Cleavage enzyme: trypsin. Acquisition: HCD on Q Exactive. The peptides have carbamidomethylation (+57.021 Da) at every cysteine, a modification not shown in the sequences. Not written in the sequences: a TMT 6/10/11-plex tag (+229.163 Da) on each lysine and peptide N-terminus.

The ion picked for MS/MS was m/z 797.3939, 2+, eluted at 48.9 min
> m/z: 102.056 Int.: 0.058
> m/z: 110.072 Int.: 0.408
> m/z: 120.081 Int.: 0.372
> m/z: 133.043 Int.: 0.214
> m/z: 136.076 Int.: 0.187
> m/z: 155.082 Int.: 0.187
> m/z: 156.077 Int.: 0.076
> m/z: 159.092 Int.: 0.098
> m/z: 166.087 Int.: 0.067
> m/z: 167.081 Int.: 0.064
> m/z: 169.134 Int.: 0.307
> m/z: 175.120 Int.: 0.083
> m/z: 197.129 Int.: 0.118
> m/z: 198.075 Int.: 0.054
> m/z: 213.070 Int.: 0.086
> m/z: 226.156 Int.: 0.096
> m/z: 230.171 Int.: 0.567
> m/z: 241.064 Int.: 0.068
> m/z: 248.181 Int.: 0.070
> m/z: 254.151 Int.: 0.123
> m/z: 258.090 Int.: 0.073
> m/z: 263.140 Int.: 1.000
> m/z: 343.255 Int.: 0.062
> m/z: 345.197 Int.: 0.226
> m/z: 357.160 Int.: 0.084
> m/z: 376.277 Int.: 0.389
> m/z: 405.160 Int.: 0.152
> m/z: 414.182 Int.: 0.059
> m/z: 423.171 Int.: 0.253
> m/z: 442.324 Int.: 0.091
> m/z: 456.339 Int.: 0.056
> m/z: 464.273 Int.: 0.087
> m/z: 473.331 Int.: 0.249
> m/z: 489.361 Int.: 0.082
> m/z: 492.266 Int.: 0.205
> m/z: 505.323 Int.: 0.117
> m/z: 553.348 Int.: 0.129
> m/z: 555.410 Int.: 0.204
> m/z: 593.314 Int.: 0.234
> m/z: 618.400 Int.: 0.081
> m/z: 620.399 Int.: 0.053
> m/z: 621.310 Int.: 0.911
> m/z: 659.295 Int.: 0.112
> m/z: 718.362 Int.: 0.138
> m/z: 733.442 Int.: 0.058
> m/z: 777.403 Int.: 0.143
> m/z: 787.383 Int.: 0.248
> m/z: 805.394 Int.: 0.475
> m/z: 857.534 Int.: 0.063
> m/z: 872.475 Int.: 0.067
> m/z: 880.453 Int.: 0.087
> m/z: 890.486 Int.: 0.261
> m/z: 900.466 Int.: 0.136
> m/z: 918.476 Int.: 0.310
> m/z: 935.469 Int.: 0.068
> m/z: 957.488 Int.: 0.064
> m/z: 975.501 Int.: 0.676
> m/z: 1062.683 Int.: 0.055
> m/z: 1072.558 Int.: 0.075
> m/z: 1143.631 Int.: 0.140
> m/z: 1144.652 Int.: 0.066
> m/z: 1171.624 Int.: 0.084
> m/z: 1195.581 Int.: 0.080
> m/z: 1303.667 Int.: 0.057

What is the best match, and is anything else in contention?
  DFEPSLGPVCPF - very strong

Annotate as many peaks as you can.
166.087 y1, 263.140 y2, 423.171 y3, 345.197 b1, 492.266 b2, 621.310 b3, 718.362 b4, 805.394 b5, 918.476 b6, 975.501 b7, 1072.558 b8, 1171.624 b9, 405.160 y3-18, 787.383 b5-18, 900.466 b6-18, 957.488 b7-18, 464.273 a2, 593.314 a3, 777.403 a5, 890.486 a6, 1143.631 a9, 155.082 GP internal, 169.134 PV-28 internal, 197.129 PV internal, 254.151 GPV internal, 258.090 CP internal, 357.160 PVC internal, 414.182 GPVC internal, 102.056 imm E, 120.081 imm F, 133.043 imm C(cam), 230.171 intact tag

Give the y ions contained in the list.
y1, y2 and y3.

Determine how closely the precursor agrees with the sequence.
-1.0 ppm, based on a calculated m/z of 797.3947.

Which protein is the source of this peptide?
Decorin (DCN, P07585), residues 45 to 56.